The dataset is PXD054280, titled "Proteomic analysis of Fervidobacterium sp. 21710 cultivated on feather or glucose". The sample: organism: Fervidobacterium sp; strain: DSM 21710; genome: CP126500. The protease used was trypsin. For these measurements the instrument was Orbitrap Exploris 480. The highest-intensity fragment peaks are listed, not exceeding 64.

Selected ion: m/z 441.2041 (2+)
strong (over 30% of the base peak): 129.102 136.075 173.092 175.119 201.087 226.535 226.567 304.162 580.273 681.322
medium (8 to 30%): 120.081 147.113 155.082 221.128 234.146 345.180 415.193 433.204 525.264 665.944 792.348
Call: AETFEER [secure]
Elemental formula: C37H56N10O15; Theoretical neutral mass: 880.3927 Da; Precursor error: +1.1 ppm; Explained intensity: 59%; Bonds covered: 5 of 6; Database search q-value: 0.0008; From protein: Small ribosomal subunit protein uS5 (rpsE, A0A832IKC4); Location: 12-18; Neutral mass: 880.394 Da; Residues whose order the peaks leave open: A1-E2
What each peak is: 175.119 [y1], 304.162 [y2], 433.204 [y3], 580.273 [y4], 681.322 [y5], 201.087 [b2], 415.193 [y3-H2O], 792.348 [y6-H2O], 173.092 [a2], 120.081 [imm(F)]